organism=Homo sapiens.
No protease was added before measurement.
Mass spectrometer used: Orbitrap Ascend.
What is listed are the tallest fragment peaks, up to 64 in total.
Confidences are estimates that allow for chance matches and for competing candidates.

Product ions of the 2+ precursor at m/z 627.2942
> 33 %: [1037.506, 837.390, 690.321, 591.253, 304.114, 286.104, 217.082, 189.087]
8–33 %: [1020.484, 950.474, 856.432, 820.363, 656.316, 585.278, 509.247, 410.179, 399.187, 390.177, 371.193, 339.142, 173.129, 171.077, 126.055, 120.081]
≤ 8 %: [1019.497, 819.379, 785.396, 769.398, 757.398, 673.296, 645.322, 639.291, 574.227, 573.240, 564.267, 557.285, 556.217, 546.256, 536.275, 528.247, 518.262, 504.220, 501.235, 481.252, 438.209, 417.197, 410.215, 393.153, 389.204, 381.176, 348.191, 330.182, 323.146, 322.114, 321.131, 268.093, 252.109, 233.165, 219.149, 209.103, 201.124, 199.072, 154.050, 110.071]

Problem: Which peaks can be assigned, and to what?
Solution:
390.177 → y3
504.220 → y4
591.253 → y5
690.321 → y6
837.390 → y7
950.474 → y8
1037.506 → y9
217.082 → b2
304.114 → b3
417.197 → b4
564.267 → b5
501.235 → b9++
573.240 → y5-H2O
574.227 → y5-NH3
673.296 → y6-NH3
819.379 → y7-H2O
820.363 → y7-NH3
1019.497 → y9-H2O
1020.484 → y9-NH3
199.072 → b2-H2O
286.104 → b3-H2O
399.187 → b4-H2O
546.256 → b5-H2O
645.322 → b6-H2O
528.247 → b10-NH3++
189.087 → a2
389.204 → a4
536.275 → a5
173.129 → int SL-CO
201.124 → int SL
209.103 → int HA
252.109 → int NH
321.131 → int SNH-H2O
323.146 → int NHA
330.182 → int SLF-H2O
339.142 → int SNH
348.191 → int SLF
410.179 → int SNHA
438.209 → int VSNH
110.071 → immonium H
120.081 → immonium F

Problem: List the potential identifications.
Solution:
1. SESLFVSNHAY | near certain, 99%

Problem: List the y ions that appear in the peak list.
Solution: y3, y4, y5, y6, y7, y8 and y9.

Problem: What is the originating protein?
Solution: Fructose-bisphosphate aldolase A (ALDOA, P04075), residues 354 to 364.